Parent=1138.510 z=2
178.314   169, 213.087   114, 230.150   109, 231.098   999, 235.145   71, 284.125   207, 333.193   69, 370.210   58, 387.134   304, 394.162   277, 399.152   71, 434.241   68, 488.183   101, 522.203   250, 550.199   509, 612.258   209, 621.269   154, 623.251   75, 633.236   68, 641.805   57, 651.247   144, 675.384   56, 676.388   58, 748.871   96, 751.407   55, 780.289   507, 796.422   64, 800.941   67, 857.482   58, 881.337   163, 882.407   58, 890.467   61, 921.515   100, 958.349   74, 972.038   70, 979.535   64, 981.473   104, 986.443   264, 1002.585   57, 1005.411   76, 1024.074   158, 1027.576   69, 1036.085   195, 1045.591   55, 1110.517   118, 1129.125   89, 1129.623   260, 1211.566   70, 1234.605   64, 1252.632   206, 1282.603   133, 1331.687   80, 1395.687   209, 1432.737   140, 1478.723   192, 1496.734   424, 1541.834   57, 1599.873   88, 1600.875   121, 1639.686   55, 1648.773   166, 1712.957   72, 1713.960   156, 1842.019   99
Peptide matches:
1. VYGGETKM[Oxidation]VETALTPDACYPD	0.90
Mods: oxidation on M8
Explained intensity: 52%
Bonds covered: 9 of 20
Species: Homo sapiens
Fragment annotation: 231.098 (y2 +PD); 394.162 (y3 +Y); 780.289 (y7); 881.337 (y8 +T); 882.407 (b8); 981.473 (b9 +V); 1110.517 (b10 +E); 1211.566 (b11 +T); 1282.603 (b12 +A); 641.805 (b12++); 1395.687 (b13 +L); 1496.734 (b14 +T); 748.871 (b14++); 213.087 (y2-H2O); 550.199 (y5-H2O); 1331.687 (b13-CH4SO); 1432.737 (b14-CH4SO); 1478.723 (b14-H2O); 235.145 (a2); 230.150 (internal TK); 284.125 (internal PDA); 387.134 (internal PDAC)

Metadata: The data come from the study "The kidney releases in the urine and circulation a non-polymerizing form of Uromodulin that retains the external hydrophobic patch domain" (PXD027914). The sample comes from Homo sapiens. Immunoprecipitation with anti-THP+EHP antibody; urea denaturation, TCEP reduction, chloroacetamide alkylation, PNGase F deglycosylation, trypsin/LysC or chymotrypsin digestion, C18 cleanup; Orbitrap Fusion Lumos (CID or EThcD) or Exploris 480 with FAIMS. The protease here was chymotrypsin. Fragmented by HCD.